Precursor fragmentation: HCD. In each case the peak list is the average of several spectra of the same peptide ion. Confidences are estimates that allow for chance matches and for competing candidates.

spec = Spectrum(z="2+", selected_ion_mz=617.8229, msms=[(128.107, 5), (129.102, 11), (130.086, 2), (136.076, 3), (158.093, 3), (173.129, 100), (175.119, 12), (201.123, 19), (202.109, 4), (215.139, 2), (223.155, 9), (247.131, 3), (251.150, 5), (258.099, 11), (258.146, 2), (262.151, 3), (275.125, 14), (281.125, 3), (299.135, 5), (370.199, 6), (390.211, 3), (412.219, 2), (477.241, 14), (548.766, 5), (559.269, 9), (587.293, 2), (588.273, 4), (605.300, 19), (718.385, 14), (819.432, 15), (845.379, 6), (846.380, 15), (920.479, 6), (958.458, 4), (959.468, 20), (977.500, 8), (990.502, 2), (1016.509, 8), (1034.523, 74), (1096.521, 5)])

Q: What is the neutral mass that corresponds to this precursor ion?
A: The m/z less the proton mass (1.00728), all multiplied by 2, is 1233.631 Da.

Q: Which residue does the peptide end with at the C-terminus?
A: Arginine, symbol R.

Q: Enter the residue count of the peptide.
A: A total of 12 residues.

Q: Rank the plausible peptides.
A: TVGGTTLQSQSR
Reliability: 99%

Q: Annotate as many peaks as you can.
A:
y1: 175.119
y2: 262.151
y3: 390.211
y4: 477.241
y5: 605.300
y6: 718.385
y7: 819.432
y8: 920.479
y9: 977.500
y10: 1034.523
b2: 201.123
b3: 258.146
y1-NH3: 158.093
y5-H2O: 587.293
y5-NH3: 588.273
y10-H2O: 1016.509
a2: 173.129
int(TL): 215.139

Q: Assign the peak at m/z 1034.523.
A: The m/z 1034.523 peak is y10, meaning the last 10 residues (GGTTLQSQSR), charge 1+.

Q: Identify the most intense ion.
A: The ion a2 gives the peak at m/z 173.129; it corresponds to the first 2 residues (TV), charge 1+, minus CO.